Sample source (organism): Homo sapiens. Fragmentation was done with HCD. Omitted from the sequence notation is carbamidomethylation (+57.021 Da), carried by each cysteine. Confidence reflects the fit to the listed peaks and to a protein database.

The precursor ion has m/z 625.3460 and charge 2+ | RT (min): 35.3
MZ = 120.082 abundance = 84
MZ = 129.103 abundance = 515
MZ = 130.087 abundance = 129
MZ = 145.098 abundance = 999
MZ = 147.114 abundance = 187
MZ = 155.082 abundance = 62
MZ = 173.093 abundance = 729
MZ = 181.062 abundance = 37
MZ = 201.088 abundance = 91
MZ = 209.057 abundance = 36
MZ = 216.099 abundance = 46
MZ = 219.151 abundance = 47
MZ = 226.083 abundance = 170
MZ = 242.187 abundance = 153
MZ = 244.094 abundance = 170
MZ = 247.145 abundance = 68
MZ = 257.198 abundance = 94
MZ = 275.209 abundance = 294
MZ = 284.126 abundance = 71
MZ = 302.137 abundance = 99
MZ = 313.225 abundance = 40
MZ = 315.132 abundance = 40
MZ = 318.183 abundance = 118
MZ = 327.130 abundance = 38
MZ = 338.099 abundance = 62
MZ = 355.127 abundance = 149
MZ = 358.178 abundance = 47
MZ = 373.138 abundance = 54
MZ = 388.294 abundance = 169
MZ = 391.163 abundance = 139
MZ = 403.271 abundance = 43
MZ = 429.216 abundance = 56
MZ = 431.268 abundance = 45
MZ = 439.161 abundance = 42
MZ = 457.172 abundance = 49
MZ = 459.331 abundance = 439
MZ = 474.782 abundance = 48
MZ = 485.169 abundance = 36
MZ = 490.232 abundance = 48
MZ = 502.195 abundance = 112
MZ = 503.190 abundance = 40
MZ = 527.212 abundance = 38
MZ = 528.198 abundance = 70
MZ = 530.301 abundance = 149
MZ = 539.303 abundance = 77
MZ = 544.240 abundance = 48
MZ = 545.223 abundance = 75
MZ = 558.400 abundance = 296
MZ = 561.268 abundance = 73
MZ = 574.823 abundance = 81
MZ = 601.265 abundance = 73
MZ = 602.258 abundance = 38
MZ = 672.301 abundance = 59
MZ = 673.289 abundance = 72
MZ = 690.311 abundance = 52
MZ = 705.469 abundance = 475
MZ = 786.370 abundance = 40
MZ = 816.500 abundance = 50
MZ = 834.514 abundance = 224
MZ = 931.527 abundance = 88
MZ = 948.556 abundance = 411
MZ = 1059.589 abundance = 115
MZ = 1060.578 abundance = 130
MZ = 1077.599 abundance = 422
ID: TAENEFVALKK
Match confidence: 99%
Calculated mass: 1248.6714 Da
Precursor mass error: +4.8 ppm
Intensity explained: 88%
Residues the ladder does not order: none
Peaks accounted for:
- 145.10: a2
- 173.09: b2
- 129.10: y1-H2O
- 705.47: y6
- 459.33: y4
- 1077.60: y9
- 948.56: y8
- 558.40: y5
- 275.21: y2
- 834.51: y7
- 147.11: y1
- 226.08: internal EN-H2O
- 244.09: internal EN
- 388.29: y3
- 242.19: internal LK
- 355.13: internal ENE-H2O
- 530.30: y9-H2O^2
- 391.16: internal NEF
- 1060.58: y9-NH3
- 130.09: y1-NH3
- 318.18: internal FVA
- 1059.59: y9-H2O
- 302.14: b3
- 257.20: y2-H2O
- 201.09: internal AE
- 931.53: y8-NH3
- 120.08: imm F
- 574.82: y10^2
- 539.30: y9^2
- 545.22: b5
- 284.13: b3-H2O
- 528.20: b5-NH3
- 247.15: internal FV
- 155.08: b2-H2O
- 373.14: internal ENE
- 816.50: y7-H2O
- 474.78: y8^2
- 490.23: internal NEFV
- 219.15: internal FV-CO
- 216.10: internal EN-CO
- 431.27: internal FVAL
- 315.13: internal AEN
- 313.23: internal ALK
- 527.21: b5-H2O